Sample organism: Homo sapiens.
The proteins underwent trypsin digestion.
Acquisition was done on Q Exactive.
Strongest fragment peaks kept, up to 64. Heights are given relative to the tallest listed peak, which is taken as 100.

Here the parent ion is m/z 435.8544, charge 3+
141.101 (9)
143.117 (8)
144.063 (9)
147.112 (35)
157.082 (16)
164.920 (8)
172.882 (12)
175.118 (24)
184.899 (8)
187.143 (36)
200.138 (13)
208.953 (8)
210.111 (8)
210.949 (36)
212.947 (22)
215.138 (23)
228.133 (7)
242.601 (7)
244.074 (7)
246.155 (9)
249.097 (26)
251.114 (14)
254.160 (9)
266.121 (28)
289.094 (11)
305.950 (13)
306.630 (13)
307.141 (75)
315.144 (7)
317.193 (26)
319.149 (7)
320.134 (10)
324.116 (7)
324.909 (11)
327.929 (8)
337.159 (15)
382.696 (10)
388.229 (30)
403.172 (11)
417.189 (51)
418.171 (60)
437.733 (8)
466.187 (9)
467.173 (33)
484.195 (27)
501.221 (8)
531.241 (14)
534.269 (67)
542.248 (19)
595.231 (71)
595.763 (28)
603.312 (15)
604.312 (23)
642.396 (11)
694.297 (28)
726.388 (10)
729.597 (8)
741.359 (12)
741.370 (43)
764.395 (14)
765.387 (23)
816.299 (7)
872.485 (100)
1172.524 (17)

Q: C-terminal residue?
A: Lysine (K)

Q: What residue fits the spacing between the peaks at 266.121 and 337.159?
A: Gap 71.038: alanine (A), residue mass 71.037.

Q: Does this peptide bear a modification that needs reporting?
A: Yes. On the peptide: oxidation on M4, carbamidomethylation on C6 and carbamidomethylation on C9.

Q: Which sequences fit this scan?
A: QHAM(+15.99)QC(+57.02)VQC(+57.02)K (almost certain)

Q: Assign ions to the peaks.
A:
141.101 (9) ?
143.117 (8) ?
144.063 (9) ?
147.112 (35) y1
157.082 (16) ?
164.920 (8) ?
172.882 (12) ?
175.118 (24) ?
184.899 (8) ?
187.143 (36) ?
200.138 (13) ?
208.953 (8) ?
210.111 (8) ?
210.949 (36) ?
212.947 (22) ?
215.138 (23) ?
228.133 (7) ?
242.601 (7) b4++
244.074 (7) ?
246.155 (9) ?
249.097 (26) b2-NH3
251.114 (14) ?
254.160 (9) ?
266.121 (28) b2
289.094 (11) ?
305.950 (13) ?
306.630 (13) b5++
307.141 (75) y2
315.144 (7) ?
317.193 (26) ?
319.149 (7) b3-H2O
320.134 (10) b3-NH3
324.116 (7) ?
324.909 (11) ?
327.929 (8) ?
337.159 (15) b3
382.696 (10) ?
388.229 (30) ?
403.172 (11) y6-NH3++
417.189 (51) y3-H2O
418.171 (60) y3-NH3
437.733 (8) ?
466.187 (9) b4-H2O
467.173 (33) b4-NH3
484.195 (27) b4
501.221 (8) ?
531.241 (14) ?
534.269 (67) y4
542.248 (19) ?
595.231 (71) b5-NH3
595.763 (28) ?
603.312 (15) ?
604.312 (23) ?
642.396 (11) ?
694.297 (28) y5
726.388 (10) ?
729.597 (8) ?
741.359 (12) ?
741.370 (43) ?
764.395 (14) ?
765.387 (23) ?
816.299 (7) ?
872.485 (100) ?
1172.524 (17) ?

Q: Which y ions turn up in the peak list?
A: y1, y2, y4 and y5.

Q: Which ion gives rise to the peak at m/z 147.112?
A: mz=147.112; ion=y1; description=the last residue (K), charge 1+